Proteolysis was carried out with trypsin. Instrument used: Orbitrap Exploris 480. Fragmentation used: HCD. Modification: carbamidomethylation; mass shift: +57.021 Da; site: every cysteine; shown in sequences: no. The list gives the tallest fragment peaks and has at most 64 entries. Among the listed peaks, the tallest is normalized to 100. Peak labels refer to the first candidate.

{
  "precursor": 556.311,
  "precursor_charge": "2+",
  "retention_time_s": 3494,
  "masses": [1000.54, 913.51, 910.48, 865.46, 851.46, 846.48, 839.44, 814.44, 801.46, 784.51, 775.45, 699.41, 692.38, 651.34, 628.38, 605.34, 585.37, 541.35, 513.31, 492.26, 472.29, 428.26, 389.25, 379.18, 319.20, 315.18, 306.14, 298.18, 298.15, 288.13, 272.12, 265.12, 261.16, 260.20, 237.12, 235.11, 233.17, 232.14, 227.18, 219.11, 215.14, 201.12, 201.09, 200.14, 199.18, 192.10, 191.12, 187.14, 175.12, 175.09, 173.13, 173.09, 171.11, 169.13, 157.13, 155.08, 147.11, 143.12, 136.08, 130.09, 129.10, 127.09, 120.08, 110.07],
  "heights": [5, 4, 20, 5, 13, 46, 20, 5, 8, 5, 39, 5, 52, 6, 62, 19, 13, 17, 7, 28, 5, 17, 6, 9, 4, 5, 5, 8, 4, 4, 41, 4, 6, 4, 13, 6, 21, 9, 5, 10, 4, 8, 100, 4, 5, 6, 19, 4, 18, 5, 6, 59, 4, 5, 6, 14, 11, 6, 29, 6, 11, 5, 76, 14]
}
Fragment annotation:
120.08 imm. F
129.10 y1-H2O
130.09 y1-NH3
136.08 imm. Y
147.11 y1
200.14 y2-H2O
201.12 y2-NH3
233.17 a2
261.16 b2
298.18 y5²⁺
319.20 y3
851.46 y8
Peptide call: FLGQAYLTAK, good
Modifications: none | Formula: C53H82N12O14 | Theoretical neutral mass: 1110.6073 Da | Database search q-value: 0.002 | Precursor neutral mass: 1110.607 Da | Stretches of unproven order: F1-L2, G3-A5, Y6-L7, T8-A9
Probable second peptide in the scan: AEAFSLIM[Oxidation]GR (2+, m/z 555.78): y1 175.12, b2 201.09, y2 232.14, b3 272.12, y3 379.18, y4 492.26, y5 605.34, y6 692.38, y7 839.44, y8 910.48